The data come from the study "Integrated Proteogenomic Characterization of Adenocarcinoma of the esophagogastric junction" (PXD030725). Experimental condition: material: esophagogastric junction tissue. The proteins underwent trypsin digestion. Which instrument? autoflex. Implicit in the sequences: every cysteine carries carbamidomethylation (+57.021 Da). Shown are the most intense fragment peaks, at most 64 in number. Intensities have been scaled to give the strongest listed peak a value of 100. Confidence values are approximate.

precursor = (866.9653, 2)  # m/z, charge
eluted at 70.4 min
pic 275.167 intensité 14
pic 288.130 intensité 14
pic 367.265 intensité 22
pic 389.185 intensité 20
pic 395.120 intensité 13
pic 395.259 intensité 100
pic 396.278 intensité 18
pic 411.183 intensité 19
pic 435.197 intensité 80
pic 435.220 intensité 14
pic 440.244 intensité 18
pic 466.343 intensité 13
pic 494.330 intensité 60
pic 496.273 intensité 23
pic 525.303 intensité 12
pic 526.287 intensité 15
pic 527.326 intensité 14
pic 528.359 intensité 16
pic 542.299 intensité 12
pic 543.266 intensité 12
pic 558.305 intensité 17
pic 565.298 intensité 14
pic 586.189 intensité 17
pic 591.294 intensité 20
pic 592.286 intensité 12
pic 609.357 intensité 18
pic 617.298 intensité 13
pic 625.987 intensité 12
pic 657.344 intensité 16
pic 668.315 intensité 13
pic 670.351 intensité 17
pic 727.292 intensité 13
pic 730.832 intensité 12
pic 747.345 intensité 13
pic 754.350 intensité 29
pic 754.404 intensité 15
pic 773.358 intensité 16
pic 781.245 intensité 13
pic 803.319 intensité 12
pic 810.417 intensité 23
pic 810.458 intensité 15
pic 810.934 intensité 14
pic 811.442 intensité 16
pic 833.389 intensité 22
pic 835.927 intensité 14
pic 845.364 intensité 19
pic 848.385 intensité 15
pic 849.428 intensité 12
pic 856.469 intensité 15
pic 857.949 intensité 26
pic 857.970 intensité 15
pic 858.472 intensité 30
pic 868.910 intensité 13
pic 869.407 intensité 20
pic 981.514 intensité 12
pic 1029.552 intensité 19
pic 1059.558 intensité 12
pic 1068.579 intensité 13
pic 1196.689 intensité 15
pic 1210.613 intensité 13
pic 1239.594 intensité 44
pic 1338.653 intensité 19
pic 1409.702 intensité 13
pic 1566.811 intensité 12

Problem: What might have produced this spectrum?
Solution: {"LPIAVN[+0.9840]GSLIYGVCAGK": 0.95}

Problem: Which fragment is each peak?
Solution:
- 275.167: y3
- 367.265: a4
- 395.259: b4
- 435.197: y4
- 494.330: b5
- 496.273: PIAVN[+0.9840] internal
- 591.294: y6
- 609.357: b6
- 754.350: y7
- 810.417: y16^2
- 857.970: prec-H2O^2
- 858.472: prec-H2O^2 M+1
- 1239.594: y12
- 1338.653: y13
- 1409.702: y14

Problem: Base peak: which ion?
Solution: The m/z 395.259 peak is b4, meaning the first 4 residues (LPIA), charge 1+.

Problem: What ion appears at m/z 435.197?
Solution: You are looking at y4 at m/z 435.197, which corresponds to the last 4 residues (CAGK), charge 1+.

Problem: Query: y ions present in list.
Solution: y3, y4, y6, y7, y12, y13, y14 and y16.

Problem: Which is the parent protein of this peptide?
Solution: Glutamyl-tRNA(Gln) amidotransferase subunit B, mitochondrial (GATB, O75879), residues 157 to 173.